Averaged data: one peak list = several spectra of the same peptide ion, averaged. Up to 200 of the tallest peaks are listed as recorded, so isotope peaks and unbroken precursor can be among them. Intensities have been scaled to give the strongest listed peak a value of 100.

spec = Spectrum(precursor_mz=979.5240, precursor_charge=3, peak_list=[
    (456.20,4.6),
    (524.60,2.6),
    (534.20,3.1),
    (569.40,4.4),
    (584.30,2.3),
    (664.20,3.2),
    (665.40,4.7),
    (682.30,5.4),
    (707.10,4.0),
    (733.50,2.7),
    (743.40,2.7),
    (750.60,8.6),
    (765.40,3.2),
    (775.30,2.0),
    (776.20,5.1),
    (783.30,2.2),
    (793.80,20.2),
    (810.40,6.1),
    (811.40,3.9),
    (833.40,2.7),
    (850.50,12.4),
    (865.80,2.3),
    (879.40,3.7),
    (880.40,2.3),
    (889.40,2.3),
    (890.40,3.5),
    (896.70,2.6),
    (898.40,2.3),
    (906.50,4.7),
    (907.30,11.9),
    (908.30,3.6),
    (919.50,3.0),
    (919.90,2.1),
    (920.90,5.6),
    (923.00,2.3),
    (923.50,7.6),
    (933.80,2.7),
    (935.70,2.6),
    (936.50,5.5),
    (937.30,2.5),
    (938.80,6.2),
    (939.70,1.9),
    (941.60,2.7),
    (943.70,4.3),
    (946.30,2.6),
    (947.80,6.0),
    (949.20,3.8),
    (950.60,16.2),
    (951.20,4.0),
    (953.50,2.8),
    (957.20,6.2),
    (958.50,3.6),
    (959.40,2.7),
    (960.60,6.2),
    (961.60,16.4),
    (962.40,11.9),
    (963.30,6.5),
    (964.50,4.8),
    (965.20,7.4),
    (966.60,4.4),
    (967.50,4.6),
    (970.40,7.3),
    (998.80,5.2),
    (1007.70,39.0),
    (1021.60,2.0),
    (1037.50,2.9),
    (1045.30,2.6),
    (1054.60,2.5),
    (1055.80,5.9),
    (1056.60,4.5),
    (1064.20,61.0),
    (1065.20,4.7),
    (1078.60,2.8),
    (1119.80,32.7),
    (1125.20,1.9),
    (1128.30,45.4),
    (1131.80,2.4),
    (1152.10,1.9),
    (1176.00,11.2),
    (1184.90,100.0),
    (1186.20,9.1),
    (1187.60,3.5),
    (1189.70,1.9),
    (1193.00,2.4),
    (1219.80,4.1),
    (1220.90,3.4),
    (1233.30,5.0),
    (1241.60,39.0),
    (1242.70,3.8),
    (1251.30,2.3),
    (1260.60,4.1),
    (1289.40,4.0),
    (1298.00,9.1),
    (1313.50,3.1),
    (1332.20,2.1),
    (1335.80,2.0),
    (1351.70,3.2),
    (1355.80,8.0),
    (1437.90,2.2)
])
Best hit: LNDLLLQLNSLISSVQEHGESLDAISK - 99%
Molecular formula: C127H214N34O45 | Monoisotopic mass: 2935.5502 Da | Matched intensity: 55% | Backbone bonds with an ion: 13 of 26 | Residues whose order the peaks leave open: L1-D3, S14-H18, G19-E20, S21-K27
Fragment ions:
  456.20 b4
  569.40 b5
  682.30 b6
  733.50 y7
  750.60 y14 2+
  793.80 y15 2+
  810.40 b7
  811.40 b7 iso1
  850.50 y16 2+
  907.30 y17 2+
  919.50 y9
  923.50 b8
  950.60 y18 2+
  1007.70 y19 2+
  1037.50 b9
  1064.20 y20 2+
  1128.30 y21 2+
  1176.00 y22-H2O 2+ or y22-NH3 2+
  1184.90 y22 2+
  1241.60 y23 2+
  1298.00 y24 2+
  1437.90 b13

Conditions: The sample under study is from Rattus norvegicus. How were the ions fragmented? By CID. Expect fragment mass errors of up to 0.5 m/z.